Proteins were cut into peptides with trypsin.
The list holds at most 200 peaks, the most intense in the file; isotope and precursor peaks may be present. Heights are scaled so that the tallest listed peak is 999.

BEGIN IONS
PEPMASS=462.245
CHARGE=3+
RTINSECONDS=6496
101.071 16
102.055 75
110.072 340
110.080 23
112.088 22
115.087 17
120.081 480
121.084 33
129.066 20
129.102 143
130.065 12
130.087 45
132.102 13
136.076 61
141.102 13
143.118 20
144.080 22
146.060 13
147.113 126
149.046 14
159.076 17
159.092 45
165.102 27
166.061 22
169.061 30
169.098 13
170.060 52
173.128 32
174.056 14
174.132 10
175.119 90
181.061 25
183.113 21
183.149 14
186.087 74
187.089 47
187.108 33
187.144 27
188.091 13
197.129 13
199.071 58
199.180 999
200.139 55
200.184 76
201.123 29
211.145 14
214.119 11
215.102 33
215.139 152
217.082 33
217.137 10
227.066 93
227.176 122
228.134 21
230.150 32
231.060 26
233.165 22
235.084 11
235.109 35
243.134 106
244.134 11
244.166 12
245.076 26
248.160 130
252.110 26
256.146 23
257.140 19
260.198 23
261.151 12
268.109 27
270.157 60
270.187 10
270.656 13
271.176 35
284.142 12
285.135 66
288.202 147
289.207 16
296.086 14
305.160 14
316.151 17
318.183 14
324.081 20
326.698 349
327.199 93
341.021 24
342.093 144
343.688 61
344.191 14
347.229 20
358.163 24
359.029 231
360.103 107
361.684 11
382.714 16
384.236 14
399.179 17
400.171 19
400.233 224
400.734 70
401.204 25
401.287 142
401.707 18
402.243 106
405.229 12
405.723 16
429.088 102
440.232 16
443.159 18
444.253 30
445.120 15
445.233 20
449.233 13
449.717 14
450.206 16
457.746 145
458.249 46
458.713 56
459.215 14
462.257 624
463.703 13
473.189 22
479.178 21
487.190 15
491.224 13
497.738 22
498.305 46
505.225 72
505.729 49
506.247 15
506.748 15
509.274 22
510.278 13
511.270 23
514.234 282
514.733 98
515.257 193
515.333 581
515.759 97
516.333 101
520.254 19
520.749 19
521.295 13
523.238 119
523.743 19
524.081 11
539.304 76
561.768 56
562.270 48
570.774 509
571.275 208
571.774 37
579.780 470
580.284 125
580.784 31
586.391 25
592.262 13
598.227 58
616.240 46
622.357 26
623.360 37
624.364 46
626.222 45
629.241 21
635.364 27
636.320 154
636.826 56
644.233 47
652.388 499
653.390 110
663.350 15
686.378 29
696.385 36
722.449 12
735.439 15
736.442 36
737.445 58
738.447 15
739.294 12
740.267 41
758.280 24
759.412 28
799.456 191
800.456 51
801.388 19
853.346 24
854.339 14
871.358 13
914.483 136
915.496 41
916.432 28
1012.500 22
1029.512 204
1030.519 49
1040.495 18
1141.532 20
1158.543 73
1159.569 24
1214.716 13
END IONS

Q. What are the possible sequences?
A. {"LIEDDFHNLRL": "99%"}

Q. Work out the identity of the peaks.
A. 132.102: y1+ | 288.202: y2+ | 401.287: y3+ | 515.333: y4+ | 652.388: y5+ | 326.698: y5++ | 799.456: y6+ | 400.233: y6++ | 914.483: y7+ | 457.746: y7++ | 1029.512: y8+ | 515.257: y8++ | 1158.543: y9+ | 579.780: y9++ | 636.320: y10++ | 227.176: b2+ | 271.176: y2-NH3+ | 498.305: y4-NH3+ | 635.364: y5-NH3+ | 318.183: y5-NH3++ | 449.233: y7-NH3++ | 506.247: y8-H2O++ | 1141.532: y9-NH3+ | 570.774: y9-H2O++ | 199.180: a2+ | 200.139: int. NL-CO | 215.139: int. IE-CO | 217.082: int. ED-CO | 227.066: int. ED-H2O | 228.134: int. NL | 231.060: int. DD | 243.134: int. IE | 245.076: int. ED | 252.110: int. HN | 257.140: int. FH-CO | 285.135: int. FH | 342.093: int. EDD-H2O | 358.163: int. IED | 360.103: int. EDD | 384.236: int. NLR | 399.179: int. FHN | 473.189: int. IEDD | 521.295: int. HNLR | 102.055: imm. E | 110.072: imm. H | 112.088: imm. R-NH3 | 120.081: imm. F | 121.084: imm. F isotope | 200.184: a2+ isotope | 289.207: y2+ isotope | 327.199: y5++ isotope | 400.734: y6++ isotope | 458.249: y7++ isotope | 506.748: y8-H2O++ isotope | 515.759: y8++ isotope | 516.333: y4+ isotope | 571.275: y9-H2O++ isotope | 571.774: y9-H2O++ 2nd isotope | 580.284: y9++ isotope | 580.784: y9++ 2nd isotope | 636.826: y10++ isotope | 653.390: y5+ isotope | 800.456: y6+ isotope | 1030.519: y8+ isotope

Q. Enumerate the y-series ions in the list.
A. y1, y2, y3, y4, y5, y6, y7, y8, y9 and y10.

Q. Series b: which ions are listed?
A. b2.

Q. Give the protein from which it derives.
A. Mucin-13 (Muc13, P19467), residues 522 to 532.